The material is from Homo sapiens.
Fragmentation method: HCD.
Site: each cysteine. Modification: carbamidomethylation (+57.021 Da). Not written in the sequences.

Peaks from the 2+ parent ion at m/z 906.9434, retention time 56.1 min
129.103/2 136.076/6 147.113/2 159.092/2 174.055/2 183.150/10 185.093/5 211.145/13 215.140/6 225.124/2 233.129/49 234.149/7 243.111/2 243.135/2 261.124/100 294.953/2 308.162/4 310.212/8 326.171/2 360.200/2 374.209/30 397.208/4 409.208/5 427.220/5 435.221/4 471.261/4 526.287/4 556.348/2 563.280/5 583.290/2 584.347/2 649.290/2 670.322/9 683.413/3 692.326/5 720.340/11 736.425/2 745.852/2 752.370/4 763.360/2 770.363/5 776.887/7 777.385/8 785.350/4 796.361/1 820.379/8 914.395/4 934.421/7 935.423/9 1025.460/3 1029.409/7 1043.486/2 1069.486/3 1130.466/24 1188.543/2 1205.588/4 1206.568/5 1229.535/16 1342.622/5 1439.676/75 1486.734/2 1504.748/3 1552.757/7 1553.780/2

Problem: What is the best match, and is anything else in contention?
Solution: PYLPLVTDEDSWYSK (prob. 99%)

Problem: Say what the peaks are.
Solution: 129.103 [y1-H2O], 136.076 [imm. Y], 147.113 [y1], 159.092 [imm. W], 183.150 [internal LP-CO], 211.145 [internal LP], 233.129 [a2], 243.111 [b2-H2O], 261.124 [b2], 310.212 [internal PLV], 374.209 [b3], 397.208 [y3], 471.261 [b4], 526.287 [internal PLVTD], 556.348 [a5], 583.290 [y4], 584.347 [b5], 670.322 [y5], 683.413 [b6], 720.340 [y12^2], 776.887 [y13^2], 777.385 [y13^2 iso1], 785.350 [y6], 914.395 [y7], 1130.466 [y9], 1229.535 [y10], 1342.622 [y11], 1439.676 [y12], 1552.757 [y13]

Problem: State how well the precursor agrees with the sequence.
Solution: +5.8 ppm, based on a calculated m/z of 906.9382.

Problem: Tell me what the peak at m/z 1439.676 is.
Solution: The ion y12 gives the peak at m/z 1439.676; it corresponds to the last 12 residues (PLVTDEDSWYSK), charge 1+.